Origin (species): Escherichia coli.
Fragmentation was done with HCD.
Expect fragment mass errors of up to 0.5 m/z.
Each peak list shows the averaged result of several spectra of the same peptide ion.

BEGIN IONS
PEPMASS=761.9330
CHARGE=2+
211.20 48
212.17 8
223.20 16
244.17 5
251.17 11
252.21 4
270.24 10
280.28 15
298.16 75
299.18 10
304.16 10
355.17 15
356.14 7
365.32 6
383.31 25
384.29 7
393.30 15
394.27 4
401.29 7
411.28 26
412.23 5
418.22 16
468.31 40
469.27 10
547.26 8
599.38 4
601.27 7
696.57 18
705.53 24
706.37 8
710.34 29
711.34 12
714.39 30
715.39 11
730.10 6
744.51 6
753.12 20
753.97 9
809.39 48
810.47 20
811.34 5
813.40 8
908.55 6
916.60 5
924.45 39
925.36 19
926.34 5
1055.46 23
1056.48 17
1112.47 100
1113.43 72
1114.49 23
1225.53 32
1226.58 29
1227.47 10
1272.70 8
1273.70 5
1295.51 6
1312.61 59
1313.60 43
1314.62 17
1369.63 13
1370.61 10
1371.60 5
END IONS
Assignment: HIDQITTVLNQLK
P(correct): 0.90
PTMs: none
Share of listed intensity explained: 15%
Taxon: Escherichia coli
Fragment assignments: 809.39 = b(7), 714.39 = y(6), 753.12 = parent-H2O++, 810.47 = b(7) M+1, 223.20 = a(2), 251.17 = b(2), 715.39 = y(6) M+1, 1272.70 = y(11), 908.55 = b(8), 1273.70 = y(11) M+1, 916.60 = y(8)